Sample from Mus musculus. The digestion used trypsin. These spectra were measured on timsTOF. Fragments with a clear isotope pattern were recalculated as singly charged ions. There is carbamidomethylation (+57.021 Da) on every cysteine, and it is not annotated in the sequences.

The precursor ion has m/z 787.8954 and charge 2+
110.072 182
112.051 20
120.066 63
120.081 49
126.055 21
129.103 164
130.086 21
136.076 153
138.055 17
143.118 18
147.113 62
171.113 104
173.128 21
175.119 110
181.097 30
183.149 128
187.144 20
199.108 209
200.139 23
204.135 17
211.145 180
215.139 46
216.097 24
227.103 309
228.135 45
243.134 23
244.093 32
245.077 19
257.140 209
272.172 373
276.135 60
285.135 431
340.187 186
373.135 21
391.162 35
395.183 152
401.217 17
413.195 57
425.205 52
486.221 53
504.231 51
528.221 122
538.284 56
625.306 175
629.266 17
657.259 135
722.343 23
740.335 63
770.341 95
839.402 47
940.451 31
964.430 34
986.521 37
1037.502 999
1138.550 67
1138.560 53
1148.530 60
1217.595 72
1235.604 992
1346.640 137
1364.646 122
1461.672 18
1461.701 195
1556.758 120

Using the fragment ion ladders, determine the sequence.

From precursor m/z 787.8954 and charge 2+, the neutral mass comes to 1573.776 Da.

From a start of water plus a proton (19.018), the y ions read from the C-terminal end:
y1 175.119: +156.101 = R
y2 272.172: +97.053 = P
y3 401.217: +129.045 = E
y5 625.306: +224.089 = a gap (could be H + S, in either order)
y6 740.335: +115.029 = D
y7 839.402: +99.067 = V
y8 940.451: +101.049 = T
y10 1138.550: +198.099 = a gap (could be P + T, in either order)
y11 1235.604: +97.054 = P
y12 1364.646: +129.042 = E
y13 1461.701: +97.055 = P
Gap from the last y ion to MH+: 113.08 = L/I

Reading the b ions from the N-terminus, with a proton (1.007) as the start:
b2 211.145: +210.138 = a gap (could be L/I + P, in either order)
b3 340.187: +129.042 = E
b5 538.284: +198.097 = a gap (could be P + T, in either order)

From b 538.284, y 1138.550 and the neutral mass: 101.04 = T
From b 538.284, y 940.451 and the neutral mass: 97.06 = P

Result: LPEPTPTVD(224.089 Da)EPR, incomplete where a mass is shown. L is written for L/I.

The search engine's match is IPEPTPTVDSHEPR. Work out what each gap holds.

224.089 Da is SH, whose residues add up to 224.091.
Total: 1573.774 Da calculated, 1573.776 Da from the precursor.

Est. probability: 0.99
Matched peaks: Imm-H at 110.072 | PT-CO internal at 171.113 | y1 at 175.119 | PT-H2O internal at 181.097 | a2 at 183.149 | PT internal at 199.108 | b2 at 211.145 | PE internal at 227.103 | y2 at 272.172 | b3 at 340.187 | y3 at 401.217 | PEPT internal at 425.205 | b5 at 538.284 | y5 at 625.306 | y13-H2O 2+ at 722.343 | y6 at 740.335 | y7 at 839.402 | y8 at 940.451 | y10 at 1138.550 | y11-H2O at 1217.595 | y11 at 1235.604 | y12-H2O at 1346.640 | y12 at 1364.646 | y13 at 1461.701